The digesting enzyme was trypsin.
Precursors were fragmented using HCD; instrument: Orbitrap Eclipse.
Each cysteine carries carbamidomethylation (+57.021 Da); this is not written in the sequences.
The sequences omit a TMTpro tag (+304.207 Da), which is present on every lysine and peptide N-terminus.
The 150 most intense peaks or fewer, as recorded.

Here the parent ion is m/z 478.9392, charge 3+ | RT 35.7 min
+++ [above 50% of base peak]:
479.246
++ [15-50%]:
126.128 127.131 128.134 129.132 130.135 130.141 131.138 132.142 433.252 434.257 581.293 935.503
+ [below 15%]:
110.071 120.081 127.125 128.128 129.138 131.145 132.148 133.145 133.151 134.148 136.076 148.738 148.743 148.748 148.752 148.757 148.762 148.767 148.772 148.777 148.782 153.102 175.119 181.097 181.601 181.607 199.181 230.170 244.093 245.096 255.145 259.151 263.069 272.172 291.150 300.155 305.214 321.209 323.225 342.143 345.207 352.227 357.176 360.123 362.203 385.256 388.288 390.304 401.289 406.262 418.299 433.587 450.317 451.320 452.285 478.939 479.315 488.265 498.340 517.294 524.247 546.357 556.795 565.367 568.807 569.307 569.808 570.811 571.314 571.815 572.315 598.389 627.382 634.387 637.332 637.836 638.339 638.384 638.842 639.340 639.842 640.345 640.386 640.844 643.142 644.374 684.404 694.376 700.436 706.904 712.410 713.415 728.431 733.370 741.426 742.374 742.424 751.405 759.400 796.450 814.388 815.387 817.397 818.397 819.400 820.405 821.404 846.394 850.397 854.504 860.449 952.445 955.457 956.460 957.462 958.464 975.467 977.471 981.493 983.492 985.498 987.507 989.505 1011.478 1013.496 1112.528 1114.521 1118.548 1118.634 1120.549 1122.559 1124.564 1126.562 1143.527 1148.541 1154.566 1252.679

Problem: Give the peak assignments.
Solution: y1 at 175.119; y2 at 272.172; y3 at 385.256; y4 at 498.340; y5 at 627.382; y6 at 684.404; y7 at 741.426; y8 at 854.504; b2 at 581.293; b3 at 694.376; b4 at 751.405; y2-NH3 at 255.145; b2-CH4SO at 517.294; a1 at 406.262; prec(3+) at 478.939; tag ion at 305.214; reporter at 126.128; reporter at 127.125; reporter at 127.131; reporter at 128.128; reporter at 128.134; reporter at 129.132; reporter at 129.138; reporter at 130.135; reporter at 130.141; reporter at 131.138; reporter at 131.145; reporter at 132.142; reporter at 132.148; reporter at 133.145; reporter at 133.151; reporter at 134.148; y7+i at 742.424

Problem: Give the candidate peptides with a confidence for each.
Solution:
#1 EM(ox)LGGEIIPR [secure, 99%]

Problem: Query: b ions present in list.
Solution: b2, b3 and b4.